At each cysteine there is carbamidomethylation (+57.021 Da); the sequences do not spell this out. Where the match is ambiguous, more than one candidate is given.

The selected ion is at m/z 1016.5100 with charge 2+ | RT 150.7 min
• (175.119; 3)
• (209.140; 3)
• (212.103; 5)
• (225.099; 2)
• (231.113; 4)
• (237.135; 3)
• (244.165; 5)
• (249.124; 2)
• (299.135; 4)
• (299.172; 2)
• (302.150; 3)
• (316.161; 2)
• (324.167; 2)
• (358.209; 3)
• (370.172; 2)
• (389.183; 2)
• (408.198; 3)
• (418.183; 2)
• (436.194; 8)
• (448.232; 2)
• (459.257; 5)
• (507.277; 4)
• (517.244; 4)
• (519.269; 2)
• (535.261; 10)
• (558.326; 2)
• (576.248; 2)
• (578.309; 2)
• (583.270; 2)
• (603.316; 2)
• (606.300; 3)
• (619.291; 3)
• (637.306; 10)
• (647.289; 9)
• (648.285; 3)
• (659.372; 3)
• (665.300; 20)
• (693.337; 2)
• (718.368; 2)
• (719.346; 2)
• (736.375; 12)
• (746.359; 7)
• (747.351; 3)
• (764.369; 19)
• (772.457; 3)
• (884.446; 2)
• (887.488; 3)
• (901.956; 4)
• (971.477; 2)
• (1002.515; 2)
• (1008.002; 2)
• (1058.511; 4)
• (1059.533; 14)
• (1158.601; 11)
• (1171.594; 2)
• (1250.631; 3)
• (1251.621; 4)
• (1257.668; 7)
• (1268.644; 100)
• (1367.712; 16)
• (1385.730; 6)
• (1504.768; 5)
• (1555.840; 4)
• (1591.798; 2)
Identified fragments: 175.119 (y1+ +R), 448.232 (y3+ +SW), 519.269 (y4+ +A), 884.446 (y7+ +AFF), 971.477 (y8+ +S), 1058.511 (y9+ +S), 1171.594 (y10+ +L), 1268.644 (y11+ +P), 1367.712 (y12+ +V), 1504.768 (y13+ +H), 1591.798 (y14+ +S), 901.956 (y16++ +PN), 665.300 (b7+), 764.369 (b8+ +V), 1250.631 (y11-H2O+), 1251.621 (y11-NH3+), 212.103 (b3-H2O+), 647.289 (b7-H2O+), 746.359 (b8-H2O+), 747.351 (b8-NH3+), 637.306 (a7+), 736.375 (a8+), 1008.002 (prec-NH3++), 209.140 (int(HV-CO)), 225.099 (int(SH)), 237.135 (int(HV)), 299.135 (int(PNS)), 324.167 (int(SHV)), 370.172 (int(SAPN)), 436.194 (int(PNSH)), 535.261 (int(PNSHV)), 603.316 (int(PLSSAF))
Top candidate: ASAPNSHVPLSSAFFASWR
ID confidence: confident
Elemental formula: C93H134N26O26 | Monoisotopic mass: 2030.9963 Da | Error: +4.5 ppm | Matched intensity: 70% | Cleavages seen: 12 of 18 | Order taken from the database: A1-A3, P4-N5, A13-F15, S17-W18

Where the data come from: This one is from Homo sapiens. Experimental condition: material: colon mucosa biopsy (sigmoid); clinical group: ulcerative colitis (non-inflamed tissue); method: nanoLC C18, Q Exactive Plus, positive DDA, label-free. Peptides were generated by digestion with trypsin. Note that fragmentation was by HCD.